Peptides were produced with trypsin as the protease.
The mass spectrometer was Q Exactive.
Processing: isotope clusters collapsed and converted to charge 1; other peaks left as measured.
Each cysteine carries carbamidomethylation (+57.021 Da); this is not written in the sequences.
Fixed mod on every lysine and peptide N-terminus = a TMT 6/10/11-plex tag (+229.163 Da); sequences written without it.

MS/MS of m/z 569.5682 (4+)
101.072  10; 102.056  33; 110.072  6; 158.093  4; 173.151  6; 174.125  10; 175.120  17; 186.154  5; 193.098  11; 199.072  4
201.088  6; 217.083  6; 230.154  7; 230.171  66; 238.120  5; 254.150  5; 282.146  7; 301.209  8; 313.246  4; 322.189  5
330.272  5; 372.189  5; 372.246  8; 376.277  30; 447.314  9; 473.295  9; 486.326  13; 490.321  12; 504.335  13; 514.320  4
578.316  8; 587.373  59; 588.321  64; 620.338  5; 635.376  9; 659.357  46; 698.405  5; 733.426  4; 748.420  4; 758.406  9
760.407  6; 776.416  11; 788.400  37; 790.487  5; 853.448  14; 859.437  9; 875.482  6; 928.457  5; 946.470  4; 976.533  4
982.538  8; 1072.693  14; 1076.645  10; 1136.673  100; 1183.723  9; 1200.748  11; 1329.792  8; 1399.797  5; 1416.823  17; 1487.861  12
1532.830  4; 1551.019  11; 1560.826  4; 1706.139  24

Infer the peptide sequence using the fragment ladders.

With a charge of 4+, the precursor at m/z 569.5682 amounts to 2274.244 Da as a neutral molecule.

The y series goes from the C-terminus, and its starting value is water plus a proton (19.018):
y1 376.277: +357.259 = K(+229.16)
y2 490.321: +114.044 = N
y3 587.373: +97.052 = P
y5 1072.693: +485.320 = a gap consistent with K(+229.16) + Q
y6 1200.748: +128.055 = Q
y7 1329.792: +129.044 = E
y8 1416.823: +87.031 = S
y9 1487.861: +71.038 = A
Mass difference, last y ion to MH+: 787.39 = an unread stretch

b-ion ladder, read starting at the N-terminus, from a single proton (1.007):
b1 301.209: +300.202 = A with the terminal +229.16
b2 372.246: +71.037 = A
b3 473.295: +101.049 = T
b4 588.321: +115.026 = D
b5 659.357: +71.036 = A
b6 788.400: +129.043 = E
b7 859.437: +71.037 = A
b8 946.470: +87.033 = S
b? 1560.826: +614.356 = an unread stretch

The complement of y 1072.693 lies 357.26 from b 1560.826: K(+229.16)
The complement of y 587.373 lies 128.06 from b 1560.826: Q

Record: peptide AATDAEASEQKQPNK, matched; mass 2274.242 Da, calculated.

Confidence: 99%
Ions assigned:
imm. Q: 101.07
imm. E: 102.06
int(TD-H2O): 199.07
int(AE): 201.09
int(TD): 217.08
whole tag: 230.17
b1: 301.21
b2: 372.25
y1: 376.28
b3: 473.30
int(QK): 486.33
y2: 490.32
y3: 587.37
b4: 588.32
b5: 659.36
y4-NH3: 698.41
a6: 760.41
b6: 788.40
b7: 859.44
b8-H2O: 928.46
b8: 946.47
y5: 1072.69
y6-NH3: 1183.72
y6: 1200.75
y7: 1329.79
y8-NH3: 1399.80
y8: 1416.82
y9: 1487.86
a11: 1532.83
b11: 1560.83